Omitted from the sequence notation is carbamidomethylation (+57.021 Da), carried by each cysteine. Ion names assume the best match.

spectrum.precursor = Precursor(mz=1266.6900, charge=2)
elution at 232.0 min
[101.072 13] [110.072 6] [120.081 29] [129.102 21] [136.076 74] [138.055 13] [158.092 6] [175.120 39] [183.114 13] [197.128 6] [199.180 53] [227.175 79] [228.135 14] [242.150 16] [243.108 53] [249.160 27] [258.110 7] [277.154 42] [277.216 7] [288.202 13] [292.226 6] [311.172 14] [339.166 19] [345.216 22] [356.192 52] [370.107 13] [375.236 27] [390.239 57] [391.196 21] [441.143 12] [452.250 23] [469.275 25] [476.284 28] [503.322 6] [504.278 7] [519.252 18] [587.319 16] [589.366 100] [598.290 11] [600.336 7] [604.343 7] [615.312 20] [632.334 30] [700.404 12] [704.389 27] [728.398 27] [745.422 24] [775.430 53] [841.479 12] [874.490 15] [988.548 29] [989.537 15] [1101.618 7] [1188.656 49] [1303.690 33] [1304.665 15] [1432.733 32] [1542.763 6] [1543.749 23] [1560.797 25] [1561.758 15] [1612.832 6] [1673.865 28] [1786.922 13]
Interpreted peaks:
101.072 Q immonium
136.076 Y immonium
158.092 y1-NH3+
175.120 y1+
199.180 a2+
227.175 b2+
228.135 int. LN
242.150 int. QL
243.108 int. NQ
249.160 int. IY-CO
258.110 int. QE
277.154 int. IY
288.202 y2+
356.192 int. LNQ
375.236 y3+
390.239 b3+
391.196 int. YLN
469.275 int. LNQL
476.284 y4+
503.322 b4+
504.278 int. IYLN
519.252 int. YLNQ
589.366 y5+
600.336 b5-NH3+
704.389 y6+
728.398 b6-NH3+
745.422 b6+
775.430 y7+
841.479 b7-NH3+
874.490 y8+
988.548 y9+
1101.618 y10+
1188.656 y11+
1303.690 y12+
1432.733 y13+
1542.763 y14-H2O+
1543.749 y14-NH3+
1560.797 y14+
1673.865 y15+
Top candidate: IIYLNQLLQEDSLNVADLTSLR selected as M+1
ID confidence: probable
PTMs: none
Theoretical neutral mass: 2530.3643 Da
Bond coverage: 19 of 21
Organism: Homo sapiens
Observed mass: 2531.365 Da (M+1 peak)

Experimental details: The sample was obtained from Homo sapiens. Sample details: material: peripheral blood mononuclear cells; treatment: inflammatory stimulation; extract: nuclear proteins; method: Q Exactive LC-MS/MS. Peptides were generated by digestion with trypsin. Fragmented using HCD.